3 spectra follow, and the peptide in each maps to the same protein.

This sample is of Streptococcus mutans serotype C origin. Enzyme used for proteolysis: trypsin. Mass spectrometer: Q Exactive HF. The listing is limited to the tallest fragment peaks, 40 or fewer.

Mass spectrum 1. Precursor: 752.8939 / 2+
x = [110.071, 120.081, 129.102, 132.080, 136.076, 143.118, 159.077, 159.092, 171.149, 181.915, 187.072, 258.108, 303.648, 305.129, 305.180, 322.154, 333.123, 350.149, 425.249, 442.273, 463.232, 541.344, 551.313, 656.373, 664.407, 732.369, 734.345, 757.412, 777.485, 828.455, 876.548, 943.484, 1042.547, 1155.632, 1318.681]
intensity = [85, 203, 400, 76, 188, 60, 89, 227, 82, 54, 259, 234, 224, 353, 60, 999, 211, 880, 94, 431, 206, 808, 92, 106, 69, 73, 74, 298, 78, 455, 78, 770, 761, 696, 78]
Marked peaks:
442.273	y4
541.344	y5
656.373	y6
757.412	y7
828.455	y8
943.484	y9
1042.547	y10
1155.632	y11
350.149	b2
463.232	b3
425.249	y4-NH3
322.154	a2
159.077	DA-CO internal
187.072	DA internal
136.076	Imm-Y
159.092	Imm-W
Top candidate: WYIVDATDVPLGR (confidence 99%)

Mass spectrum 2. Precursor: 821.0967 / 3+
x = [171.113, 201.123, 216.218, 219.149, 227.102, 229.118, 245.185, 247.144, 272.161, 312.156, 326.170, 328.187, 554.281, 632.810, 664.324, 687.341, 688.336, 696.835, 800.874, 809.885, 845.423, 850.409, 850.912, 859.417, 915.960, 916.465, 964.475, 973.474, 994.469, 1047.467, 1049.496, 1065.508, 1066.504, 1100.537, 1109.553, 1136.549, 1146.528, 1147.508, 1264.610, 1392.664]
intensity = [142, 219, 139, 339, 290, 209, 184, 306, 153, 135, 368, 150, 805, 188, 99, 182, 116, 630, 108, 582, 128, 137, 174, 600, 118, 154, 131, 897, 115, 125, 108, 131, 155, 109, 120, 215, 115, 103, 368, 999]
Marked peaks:
245.185	y2
247.144	b2
994.469	b9
1065.508	b10
1136.549	b11
1264.610	b12
632.810	b12 2+
1392.664	b13
696.835	b13 2+
809.885	b15 2+
859.417	b16 2+
915.960	b17 2+
973.474	b18 2+
800.874	b15-H2O 2+
850.409	b16-H2O 2+
850.912	b16-NH3 2+
964.475	b18-H2O 2+
1100.537	b21-NH3 2+
219.149	a2
171.113	GL internal
201.123	EV-CO internal
227.102	PE internal
229.118	EV internal
272.161	ITG internal
326.170	PEV internal
328.187	VLD internal
554.281	PEVLD internal
916.465	b17 2+ 13C
1066.504	b10 13C
Top candidate: VFVGSEHTHAAQQPEVLDITGLI (confidence 99%)

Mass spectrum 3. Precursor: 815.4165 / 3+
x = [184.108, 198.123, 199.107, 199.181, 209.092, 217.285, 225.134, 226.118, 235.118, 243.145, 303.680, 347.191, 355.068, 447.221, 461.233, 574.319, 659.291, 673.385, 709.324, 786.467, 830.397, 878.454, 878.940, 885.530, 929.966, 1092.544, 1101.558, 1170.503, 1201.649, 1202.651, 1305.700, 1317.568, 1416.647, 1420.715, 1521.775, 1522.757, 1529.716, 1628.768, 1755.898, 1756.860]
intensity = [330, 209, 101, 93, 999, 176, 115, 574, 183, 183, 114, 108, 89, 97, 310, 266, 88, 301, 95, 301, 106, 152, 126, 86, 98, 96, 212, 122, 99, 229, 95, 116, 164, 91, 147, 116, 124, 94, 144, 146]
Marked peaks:
347.191	y3
461.233	y4
574.319	y5
673.385	y6
786.467	y7
885.530	y8
1305.700	y12
1420.715	y13
1521.775	y14
1755.898	y16
878.454	y16 2+
1101.558	y20 2+
243.145	b2
1092.544	y20-H2O 2+
225.134	b2-H2O
226.118	b2-NH3
199.107	PT internal
235.118	PH internal
447.221	PTFT internal
Top candidate: NKPTFTPHTDTGDFVIVINAEK (confidence 99%)

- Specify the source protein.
  Large ribosomal subunit protein uL13 (rplM, A0AAX1K2P0).

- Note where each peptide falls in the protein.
  WYIVDATDVPLGR (17-29), NKPTFTPHTDTGDFVIVINAEK (42-63), VFVGSEHTHAAQQPEVLDITGLI (126-148).

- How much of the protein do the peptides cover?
  58/148 residues (39%).